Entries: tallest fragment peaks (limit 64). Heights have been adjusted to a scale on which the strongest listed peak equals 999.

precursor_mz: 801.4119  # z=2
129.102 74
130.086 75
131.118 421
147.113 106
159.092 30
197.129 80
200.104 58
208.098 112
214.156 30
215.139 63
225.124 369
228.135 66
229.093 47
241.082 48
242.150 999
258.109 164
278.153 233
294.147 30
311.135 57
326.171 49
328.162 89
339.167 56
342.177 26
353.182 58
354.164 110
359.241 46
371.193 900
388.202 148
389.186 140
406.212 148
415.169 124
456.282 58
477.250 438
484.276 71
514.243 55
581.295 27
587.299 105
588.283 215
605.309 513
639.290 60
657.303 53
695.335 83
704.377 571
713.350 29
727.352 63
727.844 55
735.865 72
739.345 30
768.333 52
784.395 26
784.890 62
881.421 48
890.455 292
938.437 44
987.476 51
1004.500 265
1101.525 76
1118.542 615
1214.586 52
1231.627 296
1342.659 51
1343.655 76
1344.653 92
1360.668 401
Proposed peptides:
- LQEINNWVQAQMK, 0.99
Modified residues: none; Backbone bonds with an ion: 11 of 12; Protein match: Pigment epithelium-derived factor (SERPINF1, P36955); Location: 177-189; Residues the ladder does not order: L1-Q2
What each peak is:
y1-H2O+: 129.102
y1-NH3+: 130.086
y1+: 147.113
imm. W: 159.092
int(QA): 200.104
a2+: 214.156
b2-NH3+: 225.124
int(IN): 228.135
int(NN): 229.093
b2+: 242.150
int(QE): 258.109
y2+: 278.153
int(QAQ): 328.162
int(INN): 342.177
b3-H2O+: 353.182
b3-NH3+: 354.164
b3+: 371.193
y3-H2O+: 388.202
y3-NH3+: 389.186
y3+: 406.212
a4+: 456.282
y4+: 477.250
b4+: 484.276
int(NNWV): 514.243
b5-NH3+: 581.295
y5-NH3+: 588.283
y5+: 605.309
b6-NH3+: 695.335
y6+: 704.377
y12-H2O++: 735.865
b7-NH3+: 881.421
y7+: 890.455
y8-NH3+: 987.476
y8+: 1004.500
y9-NH3+: 1101.525
y9+: 1118.542
y10+: 1231.627
y11-H2O+: 1342.659
y11-H2O+ iso1: 1343.655
y11-H2O+ iso2: 1344.653
y11+: 1360.668

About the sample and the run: The biological material was derived from Homo sapiens. MS2 fragmentation method: HCD.